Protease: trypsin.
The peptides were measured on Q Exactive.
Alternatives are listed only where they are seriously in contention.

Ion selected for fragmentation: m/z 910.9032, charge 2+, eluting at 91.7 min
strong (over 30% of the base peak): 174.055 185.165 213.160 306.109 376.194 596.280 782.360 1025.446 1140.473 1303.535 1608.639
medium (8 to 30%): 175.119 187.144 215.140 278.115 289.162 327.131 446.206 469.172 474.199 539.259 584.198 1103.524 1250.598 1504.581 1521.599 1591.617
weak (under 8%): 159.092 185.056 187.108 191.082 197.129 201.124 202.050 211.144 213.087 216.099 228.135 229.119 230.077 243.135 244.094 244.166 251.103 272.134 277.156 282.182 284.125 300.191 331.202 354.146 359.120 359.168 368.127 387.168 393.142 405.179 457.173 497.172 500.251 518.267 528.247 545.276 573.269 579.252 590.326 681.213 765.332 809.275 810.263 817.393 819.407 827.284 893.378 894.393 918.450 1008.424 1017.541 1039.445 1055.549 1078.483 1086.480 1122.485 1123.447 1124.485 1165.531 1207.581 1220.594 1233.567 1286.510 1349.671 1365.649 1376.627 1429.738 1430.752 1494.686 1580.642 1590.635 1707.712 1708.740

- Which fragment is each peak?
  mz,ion
175.12,y1
289.16,y2
376.19,y3
539.26,y4
596.28,y5
782.36,y6
1025.45,y8
1140.47,y9
1303.54,y10
1521.60,y11
1608.64,y12
1707.71,y13
213.16,b2
300.19,b3
518.27,b4
1039.45,b8
272.13,y2-NH3
359.17,y3-NH3
579.25,y5-NH3
765.33,y6-NH3
1008.42,y8-NH3
1123.45,y9-NH3
1286.51,y10-NH3
1504.58,y11-NH3
1590.64,y12-H2O
1591.62,y12-NH3
282.18,b3-H2O
500.25,b4-H2O
185.17,a2
187.11,internal-VS
216.10,internal-NE-CO
230.08,internal-DN
244.09,internal-NE
251.10,internal-YS
278.12,internal-SW[+31.9898]-CO
306.11,internal-SW[+31.9898]
359.12,internal-DNE
387.17,internal-VSW[+31.9898]-H2O
393.14,internal-YDN
405.18,internal-VSW[+31.9898]
469.17,internal-SW[+31.9898]Y
497.17,internal-W[+31.9898]YD
584.20,internal-SW[+31.9898]YD
159.09,imm W

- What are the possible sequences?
  #1 LVSW[+31.9898]YDNEWGYSNR (0.90)

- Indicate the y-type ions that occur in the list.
  y1, y2, y3, y4, y5, y6, y8, y9, y10, y11, y12 and y13.

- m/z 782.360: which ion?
  Peak m/z 782.360 -> y6: the last 6 residues (WGYSNR), charge 1+.

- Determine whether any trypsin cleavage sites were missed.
  Count: 0.